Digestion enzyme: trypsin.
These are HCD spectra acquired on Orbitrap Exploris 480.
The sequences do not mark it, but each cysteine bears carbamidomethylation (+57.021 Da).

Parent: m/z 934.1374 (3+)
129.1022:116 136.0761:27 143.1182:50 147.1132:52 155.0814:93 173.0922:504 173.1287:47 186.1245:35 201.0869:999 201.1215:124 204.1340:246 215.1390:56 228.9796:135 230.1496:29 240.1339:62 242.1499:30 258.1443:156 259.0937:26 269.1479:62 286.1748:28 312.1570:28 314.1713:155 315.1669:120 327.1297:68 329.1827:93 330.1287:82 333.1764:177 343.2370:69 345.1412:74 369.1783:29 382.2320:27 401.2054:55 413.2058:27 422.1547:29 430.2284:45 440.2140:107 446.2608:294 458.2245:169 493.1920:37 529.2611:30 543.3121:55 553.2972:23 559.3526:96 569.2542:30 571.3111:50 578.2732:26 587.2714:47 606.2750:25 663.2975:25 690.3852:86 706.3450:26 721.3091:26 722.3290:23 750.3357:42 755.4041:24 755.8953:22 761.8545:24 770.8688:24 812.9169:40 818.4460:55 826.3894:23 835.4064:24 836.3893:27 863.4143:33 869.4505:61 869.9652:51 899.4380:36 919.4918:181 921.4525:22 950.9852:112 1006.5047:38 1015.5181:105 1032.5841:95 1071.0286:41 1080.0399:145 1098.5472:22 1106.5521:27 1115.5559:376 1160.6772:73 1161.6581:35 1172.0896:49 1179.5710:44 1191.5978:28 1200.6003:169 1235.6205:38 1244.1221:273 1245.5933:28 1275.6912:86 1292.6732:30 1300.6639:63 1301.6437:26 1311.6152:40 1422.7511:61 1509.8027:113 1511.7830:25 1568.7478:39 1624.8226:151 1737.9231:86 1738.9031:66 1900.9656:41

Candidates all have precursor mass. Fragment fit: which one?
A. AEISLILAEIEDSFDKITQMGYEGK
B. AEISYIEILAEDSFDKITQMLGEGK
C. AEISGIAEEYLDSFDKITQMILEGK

Answer: C

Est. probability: 99%
Peak annotations: 129.1022 y1-H2O, 136.0761 imm(Y), 147.1132 y1, 173.0922 a2, 173.1287 int. IS-CO, 186.1245 y2-H2O, 201.0869 b2, 201.1215 int. IS, 204.1340 y2, 215.1390 int. IT, 240.1339 int. ISG-H2O, 242.1499 int. GIA, 258.1443 int. ISG, 259.0937 int. EE, 286.1748 a3, 314.1713 b3, 315.1669 y3-H2O, 329.1827 int. SGIA, 330.1287 int. AEE, 333.1764 y3, 343.2370 int. KIT, 401.2054 b4, 422.1547 int. EEY, 430.2284 a5, 440.2140 b5-H2O, 446.2608 y4, 458.2245 b5, 493.1920 int. AEEY, 543.3121 a6, 553.2972 b6-H2O, 559.3526 y5, 571.3111 b6, 690.3852 y6, 755.4041 y13^2, 812.9169 y14^2, 818.4460 y7, 869.4505 y15^2, 919.4918 y8, 950.9852 y16^2, 1006.5047 y17-H2O^2, 1015.5181 y17^2, 1032.5841 y9, 1071.0286 y18-H2O^2, 1080.0399 y18^2, 1106.5521 y19-H2O^2, 1115.5559 y19^2, 1160.6772 y10, 1172.0896 y20^2, 1191.5978 y21-H2O^2, 1200.6003 y21^2, 1235.6205 y22-NH3^2, 1244.1221 y22^2, 1275.6912 y11, 1300.6639 y23^2, 1422.7511 y12, 1509.8027 y13, 1624.8226 y14, 1737.9231 y15, 1900.9656 y16